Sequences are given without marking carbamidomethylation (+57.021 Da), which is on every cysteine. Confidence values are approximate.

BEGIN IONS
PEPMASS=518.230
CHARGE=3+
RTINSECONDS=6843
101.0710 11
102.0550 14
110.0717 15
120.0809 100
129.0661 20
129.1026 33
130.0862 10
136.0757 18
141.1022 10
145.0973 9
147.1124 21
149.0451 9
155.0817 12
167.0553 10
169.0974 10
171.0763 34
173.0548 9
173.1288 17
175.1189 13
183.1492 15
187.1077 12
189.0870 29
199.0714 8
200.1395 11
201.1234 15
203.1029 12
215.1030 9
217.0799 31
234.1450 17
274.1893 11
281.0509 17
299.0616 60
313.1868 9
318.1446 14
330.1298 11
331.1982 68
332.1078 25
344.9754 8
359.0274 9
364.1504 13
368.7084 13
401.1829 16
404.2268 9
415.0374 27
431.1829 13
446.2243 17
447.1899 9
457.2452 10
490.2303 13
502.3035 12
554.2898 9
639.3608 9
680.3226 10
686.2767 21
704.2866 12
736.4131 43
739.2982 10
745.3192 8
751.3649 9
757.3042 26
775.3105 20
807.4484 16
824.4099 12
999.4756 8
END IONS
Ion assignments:
ion	m/z
y1	147.11
y2	234.15
y3	331.20
y6	704.29
y7	775.31
b2	217.08
b3	332.11
b4	431.18
y1-H2O	129.10
y1-NH3	130.09
y3-H2O	313.19
y6-H2O	686.28
y7-H2O	757.30
b2-H2O	199.07
a2	189.09
int(DDV)	330.13
F immonium	120.08
Peptide: TDDVFSIASFDPSK + an aluminium ion in place of three protons (+23.958 Da) (site open) (confidence 90%)

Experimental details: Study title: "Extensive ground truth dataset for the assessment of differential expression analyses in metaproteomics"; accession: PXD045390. The proteins had been digested by trypsin. Note that the data were acquired on Orbitrap Exploris 480 with HCD fragmentation.